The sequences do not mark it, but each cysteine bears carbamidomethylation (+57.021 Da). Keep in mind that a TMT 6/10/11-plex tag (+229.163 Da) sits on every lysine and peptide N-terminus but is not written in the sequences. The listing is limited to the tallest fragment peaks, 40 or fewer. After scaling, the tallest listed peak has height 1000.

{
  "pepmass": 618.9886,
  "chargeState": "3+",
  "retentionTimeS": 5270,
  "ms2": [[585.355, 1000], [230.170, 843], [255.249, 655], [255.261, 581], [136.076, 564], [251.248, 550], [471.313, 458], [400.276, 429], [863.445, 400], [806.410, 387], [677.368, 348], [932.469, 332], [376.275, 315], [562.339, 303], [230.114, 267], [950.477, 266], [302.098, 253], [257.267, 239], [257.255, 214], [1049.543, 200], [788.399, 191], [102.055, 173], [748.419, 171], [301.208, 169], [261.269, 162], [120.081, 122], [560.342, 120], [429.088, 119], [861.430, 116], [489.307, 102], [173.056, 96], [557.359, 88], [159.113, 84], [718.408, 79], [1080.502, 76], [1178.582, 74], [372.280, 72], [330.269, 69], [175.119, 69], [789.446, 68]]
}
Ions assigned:
102.055  immonium E
136.076  immonium Y
173.056  internal-DG
230.170  intact tag
301.208  b1
302.098  internal-EDG
372.280  a2
376.275  y1
400.276  b2
471.313  b3
557.359  a4
562.339  y3
585.355  b4
677.368  y4
748.419  b5
788.399  y5-18
806.410  y5
863.445  b6
932.469  b7-18
950.477  b7
1049.543  b8
1178.582  b9
Ranked matches:
  AVANYDSVEDGEK 99%
Modifications: only the fixed ones
Monoisotopic mass: 1853.9413 Da
Bonds covered: 11 of 12
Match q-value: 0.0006
Protein match: Peroxisomal multifunctional enzyme type 2 (A0A3Q2GPE7)
Species: Cyprinodon variegatus

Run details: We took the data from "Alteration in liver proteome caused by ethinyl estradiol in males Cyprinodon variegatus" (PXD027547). The biological material was derived from Cyprinodon variegatus. Liver proteins extracted in urea/thiourea/CHAPS by sonication, acetone precipitated, trypsin digested, TMT10-plex labelled, pooled, high-pH reversed-phase fractionated into 8 fractions; nanoLC (EASY-nLC) ESI-MS/MS on LTQ Orbitrap Elite. Recorded for this sample: run type: fraction series; material: liver; sex: male; TMT mix: 5 ethinyl estradiol 100 ng/L pools and 5 solvent control (DMSO) pools; time: 7 days exposure. Proteolysis was carried out with trypsin. Run on LTQ Orbitrap Elite.